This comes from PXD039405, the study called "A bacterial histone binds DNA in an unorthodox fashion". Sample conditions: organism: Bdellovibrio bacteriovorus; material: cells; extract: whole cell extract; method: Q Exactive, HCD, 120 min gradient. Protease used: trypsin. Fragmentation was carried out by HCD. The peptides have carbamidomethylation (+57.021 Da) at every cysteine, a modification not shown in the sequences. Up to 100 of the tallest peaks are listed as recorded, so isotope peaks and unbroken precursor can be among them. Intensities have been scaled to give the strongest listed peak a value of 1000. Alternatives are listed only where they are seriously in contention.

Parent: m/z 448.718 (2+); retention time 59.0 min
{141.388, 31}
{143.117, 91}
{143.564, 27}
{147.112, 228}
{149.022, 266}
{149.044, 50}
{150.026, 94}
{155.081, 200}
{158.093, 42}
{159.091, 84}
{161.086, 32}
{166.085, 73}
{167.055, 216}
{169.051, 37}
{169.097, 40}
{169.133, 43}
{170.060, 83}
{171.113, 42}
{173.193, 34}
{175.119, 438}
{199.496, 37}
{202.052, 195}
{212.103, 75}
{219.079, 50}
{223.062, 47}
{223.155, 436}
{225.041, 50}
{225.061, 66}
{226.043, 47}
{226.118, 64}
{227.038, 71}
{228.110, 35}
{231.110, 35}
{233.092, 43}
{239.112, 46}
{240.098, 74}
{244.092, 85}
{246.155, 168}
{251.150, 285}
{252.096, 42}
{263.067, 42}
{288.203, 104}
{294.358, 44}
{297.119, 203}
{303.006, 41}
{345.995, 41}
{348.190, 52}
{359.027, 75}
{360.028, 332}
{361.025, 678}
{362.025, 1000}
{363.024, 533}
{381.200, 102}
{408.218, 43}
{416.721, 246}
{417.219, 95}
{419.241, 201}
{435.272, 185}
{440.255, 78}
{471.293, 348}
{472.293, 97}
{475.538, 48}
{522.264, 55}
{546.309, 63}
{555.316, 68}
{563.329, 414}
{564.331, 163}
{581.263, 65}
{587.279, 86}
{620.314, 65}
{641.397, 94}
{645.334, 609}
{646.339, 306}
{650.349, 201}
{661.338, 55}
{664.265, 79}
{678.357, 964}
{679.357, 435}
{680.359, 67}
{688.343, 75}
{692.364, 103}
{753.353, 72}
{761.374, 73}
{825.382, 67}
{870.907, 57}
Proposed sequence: AM[+15.9949]DQFLR (0.99)
Formula: C38H61N11O12S
Monoisotopic mass: 895.4222 Da
Share of listed intensity explained: 26%
Neutral mass: 895.421 Da
Assignments: 155.081 is b2-CH4SO; 158.093 is y1-NH3; 175.119 is y1; 219.079 is b2; 288.203 is y2; 416.721 is precursor-CH4SO++; 417.219 is precursor-CH4SO++ M+1; 435.272 is y3; 563.329 is y4; 564.331 is y4 M+1; 678.357 is y5; 679.357 is y5 M+1; 680.359 is y5 M+2